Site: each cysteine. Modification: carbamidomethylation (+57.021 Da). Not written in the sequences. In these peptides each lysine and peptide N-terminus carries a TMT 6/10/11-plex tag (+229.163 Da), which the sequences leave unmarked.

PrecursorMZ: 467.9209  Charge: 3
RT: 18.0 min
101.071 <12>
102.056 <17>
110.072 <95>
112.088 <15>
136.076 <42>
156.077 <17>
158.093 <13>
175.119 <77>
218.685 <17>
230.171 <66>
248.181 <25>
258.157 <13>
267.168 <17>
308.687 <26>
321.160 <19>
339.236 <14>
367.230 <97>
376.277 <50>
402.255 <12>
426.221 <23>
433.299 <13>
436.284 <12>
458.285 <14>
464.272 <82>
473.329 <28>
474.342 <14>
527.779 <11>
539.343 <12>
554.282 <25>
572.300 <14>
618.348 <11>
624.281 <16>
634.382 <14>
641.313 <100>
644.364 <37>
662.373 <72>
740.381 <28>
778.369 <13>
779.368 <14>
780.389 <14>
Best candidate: FSPTVSQNHR
Conf.: 0.99
Modifications: only the fixed ones; Molecular formula: C58[13C]4H97N18[15N]O18; Calculated monoisotopic mass: 1400.7364 Da; Explained intensity: 57%; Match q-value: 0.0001; Neutral mass: 1400.741 Da; Order taken from the database: F1-S2, P3-T4, N8-H9
Ions assigned: y1+ (175.12); y3+ (426.22); y4+ (554.28); y5+ (641.31); y5++ (321.16); y6+ (740.38); b2+ (464.27); b4+ (662.37); y1-NH3+ (158.09); y5-NH3+ (624.28); b4-H2O+ (644.36); a4+ (634.38); immonium Q (101.07); immonium H (110.07); immonium R-NH3 (112.09); tag ion (230.17)

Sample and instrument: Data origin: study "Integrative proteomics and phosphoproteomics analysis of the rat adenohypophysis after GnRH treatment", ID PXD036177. The sample material stems from Rattus norvegicus. The sample: material: adenohypophysis; multiplexed conditions: negative control and GnRH (gonadorelin) treated. The enzyme used for digestion was trypsin. Acquired on Q Exactive HF with HCD.